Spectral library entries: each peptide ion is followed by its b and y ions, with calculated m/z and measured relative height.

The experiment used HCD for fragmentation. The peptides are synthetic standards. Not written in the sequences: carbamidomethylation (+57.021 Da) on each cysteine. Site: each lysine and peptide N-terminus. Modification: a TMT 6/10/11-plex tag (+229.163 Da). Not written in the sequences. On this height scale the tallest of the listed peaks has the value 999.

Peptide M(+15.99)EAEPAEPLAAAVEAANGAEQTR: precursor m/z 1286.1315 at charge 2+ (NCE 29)
1865.9352 [721] [y19]
1697.8453 [111] [y17]
1568.8027 [666] [y16]
1358.6659 [111] [y14]
1355.6714 [55] [b11]
1216.5917 [166] [y12]
1145.5546 [166] [y11]
1046.4861 [166] [y10]
1003.4604 [611] [b7]
917.4435 [222] [y9]
874.4178 [111] [b6]
846.4064 [55] [y8]
706.3279 [999] [b4]
661.3264 [55] [y6]
577.2853 [111] [b3]
506.2482 [55] [b2]
404.2252 [55] [y3]
377.2056 [111] [b1]

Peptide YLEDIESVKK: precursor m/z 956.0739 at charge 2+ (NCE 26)
1535.8722 [70] [b9]
1518.9143 [150] [y9]
1405.8303 [130] [y8]
1276.7877 [300] [y7]
1178.6143 [110] [b8]
1161.7607 [689] [y6]
1079.5458 [140] [b7]
1048.6766 [330] [y5]
992.5138 [390] [b6]
919.6341 [400] [y4]
863.4712 [270] [b5]
832.6021 [70] [y3]
768.4397 [210] [b9(2+)]
759.9608 [110] [y9(2+)]
750.3871 [999] [b4]
733.5336 [330] [y2]
638.8975 [150] [y7(2+)]
635.3602 [330] [b3]
581.3840 [619] [y6(2+)]
524.8420 [50] [y5(2+)]
506.3176 [330] [b2]
393.2336 [440] [b1]
376.2757 [420] [y1]

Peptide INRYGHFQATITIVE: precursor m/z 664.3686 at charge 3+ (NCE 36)
970.5420 [29] [b6]
872.9885 [43] [b13(2+)]
816.4464 [442] [b12(2+)]
765.9225 [385] [b11(2+)]
709.3806 [999] [b10(2+)]
658.8567 [528] [b9(2+)]
623.3381 [385] [b8(2+)]
559.3088 [114] [b7(2+)]
485.7747 [100] [b6(2+)]
343.2543 [43] [b1]
247.1288 [385] [y2]
148.0604 [357] [y1]

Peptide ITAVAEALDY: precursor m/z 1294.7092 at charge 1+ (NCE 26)
1113.6353 [659] [b9]
998.6083 [619] [b8]
952.4622 [10] [y9]
885.5243 [869] [b7]
814.4872 [809] [b6]
685.4446 [599] [b5]
681.3090 [10] [y6]
614.4075 [999] [b4]
515.3391 [480] [b3]
444.3019 [220] [b2]
343.2543 [300] [b1]

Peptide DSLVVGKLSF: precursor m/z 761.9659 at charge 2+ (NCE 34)
1178.7346 [375] [y9]
978.6185 [375] [y7]
879.5501 [624] [y6]
800.4716 [125] [b6]
780.4817 [874] [y5]
743.4501 [624] [b5]
723.4603 [125] [y4]
679.4264 [749] [b9(2+)]
644.3817 [999] [b4]
635.9104 [874] [b8(2+)]
579.3683 [874] [b7(2+)]
545.3132 [749] [b3]
432.2292 [375] [b2]
345.1971 [749] [b1]

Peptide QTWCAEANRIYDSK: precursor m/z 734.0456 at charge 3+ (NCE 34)
1190.5461 [20] [b8]
1076.5033 [40] [b7]
1005.4661 [160] [b6]
921.9539 [290] [y13(2+)]
912.9305 [20] [b13(2+)]
876.4235 [100] [b5]
871.4301 [100] [y12(2+)]
869.4144 [709] [b12(2+)]
854.4821 [150] [y5]
811.9010 [40] [b11(2+)]
805.3864 [110] [b4]
778.3904 [100] [y11(2+)]
741.3980 [320] [y4]
730.3693 [40] [b10(2+)]
698.3751 [60] [y10(2+)]
673.8273 [190] [b9(2+)]
662.8566 [30] [y9(2+)]
645.3558 [100] [b3]
598.3353 [320] [y8(2+)]
578.3347 [180] [y3]
562.8167 [20] [y7(2+)]
505.7953 [40] [y6(2+)]
463.3078 [999] [y2]
459.2765 [150] [b2]
376.2757 [100] [y1]
358.2288 [320] [b1]